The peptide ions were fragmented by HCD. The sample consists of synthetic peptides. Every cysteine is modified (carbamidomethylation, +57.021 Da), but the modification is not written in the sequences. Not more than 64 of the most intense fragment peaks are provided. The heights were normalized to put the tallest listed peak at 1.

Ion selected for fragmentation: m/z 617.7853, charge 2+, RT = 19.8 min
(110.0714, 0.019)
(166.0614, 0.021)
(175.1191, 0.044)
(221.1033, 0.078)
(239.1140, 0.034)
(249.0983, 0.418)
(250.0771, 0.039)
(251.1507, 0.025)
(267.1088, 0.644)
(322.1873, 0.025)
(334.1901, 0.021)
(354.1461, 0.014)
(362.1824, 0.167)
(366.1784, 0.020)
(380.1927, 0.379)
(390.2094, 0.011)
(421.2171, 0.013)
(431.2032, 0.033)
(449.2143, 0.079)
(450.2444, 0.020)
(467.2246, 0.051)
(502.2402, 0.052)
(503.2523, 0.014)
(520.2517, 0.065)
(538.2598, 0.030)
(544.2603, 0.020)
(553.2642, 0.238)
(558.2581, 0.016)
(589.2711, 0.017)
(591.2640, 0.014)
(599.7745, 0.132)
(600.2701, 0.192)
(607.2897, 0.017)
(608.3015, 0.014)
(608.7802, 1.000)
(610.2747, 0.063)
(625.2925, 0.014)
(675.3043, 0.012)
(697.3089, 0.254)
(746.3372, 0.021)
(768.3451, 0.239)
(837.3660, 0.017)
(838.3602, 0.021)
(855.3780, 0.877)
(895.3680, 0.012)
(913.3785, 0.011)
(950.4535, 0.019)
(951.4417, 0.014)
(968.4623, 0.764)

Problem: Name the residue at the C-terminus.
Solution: Arginine, R.

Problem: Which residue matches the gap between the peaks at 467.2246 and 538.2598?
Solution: The peaks are 71.0352 apart, matching alanine (A) with residue mass 71.0371.

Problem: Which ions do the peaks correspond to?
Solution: imm H 110.07 | y1 175.12 | a2 239.11 | b2-18 249.10 | int(HL) 251.15 | b2 267.11 | y2 322.19 | b3-18 362.18 | b3 380.19 | b4-18 449.21 | y3 450.24 | b4 467.22 | b5-18 520.25 | b5 538.26 | y9-18^2 544.26 | y9^2 553.26 | prec-18^2 608.78 | y4 610.27 | b6 625.29 | y5 697.31 | y6 768.35 | y7-18 837.37 | y7 855.38 | b8-18 895.37 | b8 913.38 | y8-18 950.45 | y8-17 951.44 | y8 968.46

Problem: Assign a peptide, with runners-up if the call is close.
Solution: EHLSASCQFR (99%)

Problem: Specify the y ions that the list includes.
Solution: y1, y2, y3, y4, y5, y6, y7, y8 and y9.

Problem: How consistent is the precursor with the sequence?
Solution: The mass error is 0.0 ppm, as the calculated m/z is 617.7853.

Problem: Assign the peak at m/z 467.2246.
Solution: The ion at m/z 467.2246 is b4, corresponding to the first 4 residues (EHLS), charge 1+.

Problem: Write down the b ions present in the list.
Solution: b2, b3, b4, b5, b6 and b8.